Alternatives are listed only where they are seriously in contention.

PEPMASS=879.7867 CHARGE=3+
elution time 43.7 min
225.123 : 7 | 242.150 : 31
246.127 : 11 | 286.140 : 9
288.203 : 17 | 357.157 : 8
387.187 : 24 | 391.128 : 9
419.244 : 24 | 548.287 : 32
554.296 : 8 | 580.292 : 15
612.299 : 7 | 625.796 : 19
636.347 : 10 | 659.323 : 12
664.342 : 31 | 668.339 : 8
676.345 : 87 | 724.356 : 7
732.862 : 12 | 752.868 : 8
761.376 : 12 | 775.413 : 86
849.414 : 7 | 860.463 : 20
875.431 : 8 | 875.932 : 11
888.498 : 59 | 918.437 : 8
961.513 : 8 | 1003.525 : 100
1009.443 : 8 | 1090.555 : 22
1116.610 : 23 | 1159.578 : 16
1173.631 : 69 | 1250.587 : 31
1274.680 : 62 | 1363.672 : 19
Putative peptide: LQVEH[Carbamidomethyl]PVTEC[Carbamidomethyl]ITGLDLVQEMIR
Reliability: 50%
Competing matches: LQVE[Carbamidomethyl]HPVTEC[Carbamidomethyl]ITGLDLVQEMIR, 25%
Precursor neutral mass: 2636.338 Da
Identified fragments, taking the likeliest candidate: b2-17 = 225.123, b2 = 242.150, int. GLD = 286.140, y2 = 288.203, int. TGLD = 387.187, int. TEC[Carbamidomethyl] = 391.128, y3 = 419.244, y4 = 548.287, b10^2 = 625.796, a5 = 636.347, y5-17 = 659.323, b5 = 664.342, y5 = 676.345, b12-17^2 = 724.356, b12^2 = 732.862, b13^2 = 761.376, y6 = 775.413, b7 = 860.463, b15^2 = 875.431, b15^2 iso1 = 875.932, y7 = 888.498, b8 = 961.513, y8 = 1003.525, b9 = 1090.555, y9 = 1116.610, y10 = 1173.631, b10 = 1250.587, y11 = 1274.680, b11 = 1363.672

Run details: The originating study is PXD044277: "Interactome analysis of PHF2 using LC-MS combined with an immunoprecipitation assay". The sample was sourced from Homo sapiens. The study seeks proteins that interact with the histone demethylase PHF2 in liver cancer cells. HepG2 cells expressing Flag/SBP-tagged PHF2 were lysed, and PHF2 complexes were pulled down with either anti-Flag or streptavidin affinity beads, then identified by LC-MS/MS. The sample: strain: HepG2; material: cells; genotype: overexpression of Flag/SBP-tagged PHF2; extract: streptavidin affinity pull-down; treatment: bait: Flag/SBP-PHF2. Peptides were generated by digestion with trypsin. Setup: Q Exactive, HCD.